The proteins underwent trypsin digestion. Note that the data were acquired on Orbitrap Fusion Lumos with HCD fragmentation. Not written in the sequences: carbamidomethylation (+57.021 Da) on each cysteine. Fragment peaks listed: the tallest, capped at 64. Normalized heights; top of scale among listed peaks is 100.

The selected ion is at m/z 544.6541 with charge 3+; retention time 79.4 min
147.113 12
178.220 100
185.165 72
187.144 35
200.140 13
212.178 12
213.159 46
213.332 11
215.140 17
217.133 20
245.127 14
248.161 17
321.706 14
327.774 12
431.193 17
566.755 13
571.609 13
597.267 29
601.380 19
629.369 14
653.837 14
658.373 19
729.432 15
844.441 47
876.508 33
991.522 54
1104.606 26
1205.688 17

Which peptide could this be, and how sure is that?
LVLTTLDFQK[GG]ALR - 0.99

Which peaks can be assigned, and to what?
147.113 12 none
178.220 100 none
185.165 72 a2
187.144 35 none
200.140 13 none
212.178 12 none
213.159 46 b2
213.332 11 none
215.140 17 none
217.133 20 none
245.127 14 none
248.161 17 none
321.706 14 none
327.774 12 none
431.193 17 none
566.755 13 none
571.609 13 none
597.267 29 none
601.380 19 y4
629.369 14 none
653.837 14 none
658.373 19 none
729.432 15 y5
844.441 47 none
876.508 33 y6
991.522 54 y7
1104.606 26 y8
1205.688 17 none

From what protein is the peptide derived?
Peroxisomal ATPase PEX1 (PEX1, O43933), residues 807 to 819.

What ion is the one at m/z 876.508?
Peak at m/z 876.508, assigned y6: the last 6 residues (FQKALR), charge 1+.

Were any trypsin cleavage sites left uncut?
There are none.